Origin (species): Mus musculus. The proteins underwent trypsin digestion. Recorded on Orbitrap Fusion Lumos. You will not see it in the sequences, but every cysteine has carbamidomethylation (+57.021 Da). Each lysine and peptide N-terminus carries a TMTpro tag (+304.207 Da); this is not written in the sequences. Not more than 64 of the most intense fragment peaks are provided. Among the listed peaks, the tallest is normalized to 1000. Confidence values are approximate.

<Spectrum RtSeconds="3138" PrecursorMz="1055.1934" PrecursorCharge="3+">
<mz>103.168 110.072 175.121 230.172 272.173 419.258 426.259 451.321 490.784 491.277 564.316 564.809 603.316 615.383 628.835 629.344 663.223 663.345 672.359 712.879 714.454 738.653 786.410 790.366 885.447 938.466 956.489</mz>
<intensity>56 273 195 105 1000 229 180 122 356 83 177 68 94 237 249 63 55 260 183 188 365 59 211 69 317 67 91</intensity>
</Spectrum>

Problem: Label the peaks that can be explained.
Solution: 175.12 (y1) | 272.17 (y2) | 790.37 (y7) | 419.26 (b1) | 615.38 (b3) | 714.45 (b4) | 426.26 (b5²⁺) | 490.78 (b6²⁺) | 564.32 (b7²⁺) | 628.84 (b8²⁺) | 672.36 (b9²⁺) | 786.41 (b11²⁺) | 663.35 (b9-H2O²⁺) | 712.88 (b10-H2O²⁺) | 110.07 (Imm-H)

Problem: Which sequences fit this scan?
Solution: NPVVHEFESVELSCIITDSQTSDPR
Posterior probability: 0.99

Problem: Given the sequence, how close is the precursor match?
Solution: The mass error is +3.8 ppm, as the calculated m/z is 1055.1894.

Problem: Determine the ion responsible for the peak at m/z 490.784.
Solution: Identity of m/z 490.784: b6²⁺ - the first 6 residues (NPVVHE), charge 2+.

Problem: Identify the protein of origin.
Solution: Junctional adhesion molecule C (Jam3, Q9D8B7), residues 40 to 64.

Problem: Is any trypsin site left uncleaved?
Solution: None present.